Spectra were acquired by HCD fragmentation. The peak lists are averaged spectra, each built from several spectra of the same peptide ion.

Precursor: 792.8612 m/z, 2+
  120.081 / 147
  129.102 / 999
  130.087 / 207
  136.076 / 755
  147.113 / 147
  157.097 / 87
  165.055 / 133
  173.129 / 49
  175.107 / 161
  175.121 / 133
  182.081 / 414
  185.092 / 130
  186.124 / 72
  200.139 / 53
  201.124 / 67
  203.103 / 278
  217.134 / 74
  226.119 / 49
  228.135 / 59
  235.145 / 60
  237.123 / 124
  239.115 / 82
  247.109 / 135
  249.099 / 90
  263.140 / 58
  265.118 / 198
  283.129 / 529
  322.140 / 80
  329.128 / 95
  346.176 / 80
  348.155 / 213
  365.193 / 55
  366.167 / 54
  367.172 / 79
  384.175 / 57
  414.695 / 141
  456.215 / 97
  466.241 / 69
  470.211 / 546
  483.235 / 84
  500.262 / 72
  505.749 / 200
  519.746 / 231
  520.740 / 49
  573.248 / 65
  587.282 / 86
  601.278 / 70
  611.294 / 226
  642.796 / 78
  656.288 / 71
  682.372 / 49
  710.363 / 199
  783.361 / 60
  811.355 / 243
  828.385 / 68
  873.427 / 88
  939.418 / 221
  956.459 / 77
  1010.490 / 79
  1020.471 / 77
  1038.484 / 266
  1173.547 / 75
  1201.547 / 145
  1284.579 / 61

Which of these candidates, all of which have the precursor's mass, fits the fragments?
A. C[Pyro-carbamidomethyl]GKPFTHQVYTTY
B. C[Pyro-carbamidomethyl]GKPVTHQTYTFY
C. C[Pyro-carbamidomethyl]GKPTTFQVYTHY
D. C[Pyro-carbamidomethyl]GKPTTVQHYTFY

Answer: A (C[Pyro-carbamidomethyl]GKPFTHQVYTTY). The b and y ion matches total 13 for A, 2 for B, 2 for C and 2 for D.

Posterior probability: 0.99
Marked peaks: y1 = 182.081; y2 = 283.129; y3 = 384.175; y7²⁺ = 456.215; b3 = 329.128; b5 = 573.248; b7 = 811.355; b8 = 939.418; b8²⁺ = 470.211; b9 = 1038.484; b9²⁺ = 519.746; b10 = 1201.547; b10²⁺ = 601.278; y2-H2O = 265.118; y3-H2O = 366.167; b6-H2O = 656.288; b9-H2O = 1020.471; b11-H2O = 1284.579; b11-H2O²⁺ = 642.796; a7 = 783.361; a9 = 1010.490; a10 = 1173.547; int(TT-CO) = 175.107; int(TT-H2O) = 185.092; int(GK) = 186.124; int(QV-CO) = 200.139; int(TT) = 203.103; int(QV) = 228.135; int(VY-CO) = 235.145; int(TH) = 239.115; int(VY) = 263.140; int(PFT) = 346.176; int(HQV) = 365.193; int(THQ) = 367.172; int(THQV) = 466.241; int(PFTH) = 483.235; int(PFTHQ) = 611.294; int(PFTHQV) = 710.363; imm(F) = 120.081; imm(Y) = 136.076